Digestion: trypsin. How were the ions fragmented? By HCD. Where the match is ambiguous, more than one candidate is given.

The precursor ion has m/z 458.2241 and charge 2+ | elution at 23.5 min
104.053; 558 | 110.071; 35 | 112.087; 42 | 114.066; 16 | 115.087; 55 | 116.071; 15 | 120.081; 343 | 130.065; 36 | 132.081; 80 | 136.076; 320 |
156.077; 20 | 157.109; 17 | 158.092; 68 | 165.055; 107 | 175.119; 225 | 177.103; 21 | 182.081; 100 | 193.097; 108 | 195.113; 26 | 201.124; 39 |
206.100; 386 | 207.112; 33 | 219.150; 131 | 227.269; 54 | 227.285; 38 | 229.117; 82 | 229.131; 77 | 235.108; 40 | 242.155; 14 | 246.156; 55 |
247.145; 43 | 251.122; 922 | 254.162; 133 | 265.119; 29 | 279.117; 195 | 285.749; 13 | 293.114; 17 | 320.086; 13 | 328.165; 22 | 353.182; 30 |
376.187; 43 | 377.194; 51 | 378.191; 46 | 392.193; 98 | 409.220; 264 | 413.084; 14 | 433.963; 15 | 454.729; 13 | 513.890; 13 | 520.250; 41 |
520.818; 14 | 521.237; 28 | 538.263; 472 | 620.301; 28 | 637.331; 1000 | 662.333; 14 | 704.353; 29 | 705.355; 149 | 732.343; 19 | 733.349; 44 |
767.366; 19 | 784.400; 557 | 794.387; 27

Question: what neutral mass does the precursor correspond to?
The m/z less the proton mass (1.00728), all multiplied by 2, is 914.434 Da.

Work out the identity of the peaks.
m/z 104.053: Imm-M
m/z 112.087: Imm-R-NH3
m/z 120.081: Imm-F
m/z 136.076: Imm-Y
m/z 157.109: y1-H2O
m/z 158.092: y1-NH3
m/z 175.119: y1
m/z 201.124: VE-CO internal
m/z 207.112: YA-CO internal
m/z 219.150: FV-CO internal
m/z 229.117: VE internal
m/z 229.131: y2-NH3
m/z 235.108: YA internal
m/z 246.156: y2
m/z 247.145: FV internal
m/z 251.122: a2
m/z 265.119: EY-CO internal
m/z 279.117: b2
m/z 293.114: EY internal
m/z 376.187: FVE internal
m/z 392.193: y3-NH3
m/z 409.220: y3
m/z 520.250: y4-H2O
m/z 521.237: y4-NH3
m/z 538.263: y4
m/z 620.301: y5-NH3
m/z 637.331: y5
m/z 767.366: y6-NH3
m/z 784.400: y6

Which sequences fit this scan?
MFVEYAR, confident, 99%

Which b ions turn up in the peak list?
b2.

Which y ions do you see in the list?
y1, y2, y3, y4, y5 and y6.

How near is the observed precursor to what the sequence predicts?
The deviation from the calculated m/z of 458.2233 is +1.8 ppm.